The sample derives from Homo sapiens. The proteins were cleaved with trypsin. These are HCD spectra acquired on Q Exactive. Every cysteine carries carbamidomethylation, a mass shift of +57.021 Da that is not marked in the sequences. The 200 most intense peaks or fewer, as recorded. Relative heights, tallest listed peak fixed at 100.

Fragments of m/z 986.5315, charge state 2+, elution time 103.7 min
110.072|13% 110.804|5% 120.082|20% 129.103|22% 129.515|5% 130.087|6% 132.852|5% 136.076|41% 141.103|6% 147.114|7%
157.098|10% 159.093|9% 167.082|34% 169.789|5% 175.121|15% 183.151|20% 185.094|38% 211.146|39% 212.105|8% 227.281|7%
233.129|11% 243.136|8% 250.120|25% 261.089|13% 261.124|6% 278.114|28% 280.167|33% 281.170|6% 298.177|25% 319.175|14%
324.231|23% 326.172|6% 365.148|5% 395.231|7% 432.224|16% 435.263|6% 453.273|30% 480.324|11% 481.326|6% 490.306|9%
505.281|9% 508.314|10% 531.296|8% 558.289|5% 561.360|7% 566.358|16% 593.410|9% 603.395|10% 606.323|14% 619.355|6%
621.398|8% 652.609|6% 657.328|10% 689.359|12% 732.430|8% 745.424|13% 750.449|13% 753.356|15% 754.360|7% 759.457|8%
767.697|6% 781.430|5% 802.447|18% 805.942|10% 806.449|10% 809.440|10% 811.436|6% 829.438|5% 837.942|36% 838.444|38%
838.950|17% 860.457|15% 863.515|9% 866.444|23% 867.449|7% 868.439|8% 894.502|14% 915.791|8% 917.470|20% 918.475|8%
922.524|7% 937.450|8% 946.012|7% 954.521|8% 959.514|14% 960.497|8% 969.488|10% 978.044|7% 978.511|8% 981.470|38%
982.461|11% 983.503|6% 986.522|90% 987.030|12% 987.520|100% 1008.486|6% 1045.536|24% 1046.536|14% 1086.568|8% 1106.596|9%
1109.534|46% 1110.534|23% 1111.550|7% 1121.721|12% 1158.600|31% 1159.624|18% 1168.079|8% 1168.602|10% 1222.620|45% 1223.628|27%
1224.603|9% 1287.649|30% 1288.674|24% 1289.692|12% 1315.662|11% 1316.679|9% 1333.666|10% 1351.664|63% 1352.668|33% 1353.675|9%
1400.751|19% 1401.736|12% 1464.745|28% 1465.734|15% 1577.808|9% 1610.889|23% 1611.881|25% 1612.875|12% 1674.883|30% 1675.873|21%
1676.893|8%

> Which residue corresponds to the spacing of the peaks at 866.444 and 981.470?
The separation is 115.026, consistent with aspartate (D) at residue mass 115.027.

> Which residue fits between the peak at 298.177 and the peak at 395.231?
The residue matching the gap of 97.054 is proline (P), residue mass 97.053.

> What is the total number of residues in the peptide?
Number of residues: 18.

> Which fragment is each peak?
{"175.121": "y1", "319.175": "y3", "505.281": "y5", "606.323": "y6", "753.356": "y7", "866.444": "y8", "981.470": "y9", "1109.534": "y10", "1222.620": "y11", "1351.664": "y12", "1464.745": "y13", "1577.808": "y14", "1674.883": "y15", "837.942": "y15^2", "894.502": "y16^2", "185.094": "b2", "298.177": "b3", "395.231": "b4", "508.314": "b5", "621.398": "b6", "750.449": "b7", "863.515": "b8", "1106.596": "b10", "689.359": "y7-64", "802.447": "y8-64", "917.470": "y9-64", "1045.536": "y10-64", "1333.666": "y12-18", "1400.751": "y13-64", "1610.889": "y15-64", "805.942": "y15-64^2", "829.438": "y15-17^2", "167.082": "b2-18", "280.167": "b3-18", "490.306": "b5-18", "603.395": "b6-18", "732.430": "b7-18", "157.098": "a2", "480.324": "a5", "986.522": "precursor^2", "324.231": "internal-LPL", "453.273": "internal-PLLE", "566.358": "internal-PLLEL", "281.170": "b3-18 iso1", "481.326": "a5 iso1", "754.360": "y7 iso1", "806.449": "y15-64^2 iso1", "838.444": "y15^2 iso1", "838.950": "y15^2 iso2", "867.449": "y8 iso1", "918.475": "y9-64 iso1", "987.030": "precursor^2 iso1", "1046.536": "y10-64 iso1", "1110.534": "y10 iso1", "1223.628": "y11 iso1", "1352.668": "y12 iso1", "1353.675": "y12 iso2", "1611.881": "y15-64 iso1", "1612.875": "y15-64 iso2", "1675.873": "y15 iso1"}

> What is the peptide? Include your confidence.
PSLPLLELQDIM(ox)TSVSGR
Match probability: 99%

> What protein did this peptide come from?
Acetyl-CoA carboxylase 1 (ACACA, Q13085), residues 892 to 909.

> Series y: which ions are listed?
y1, y3, y5, y6, y7, y8, y9, y10, y11, y12, y13, y14, y15 and y16.

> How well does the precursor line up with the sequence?
Theoretical m/z = 986.5246, thus error = +7.0 ppm.

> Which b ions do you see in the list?
b2, b3, b4, b5, b6, b7, b8 and b10.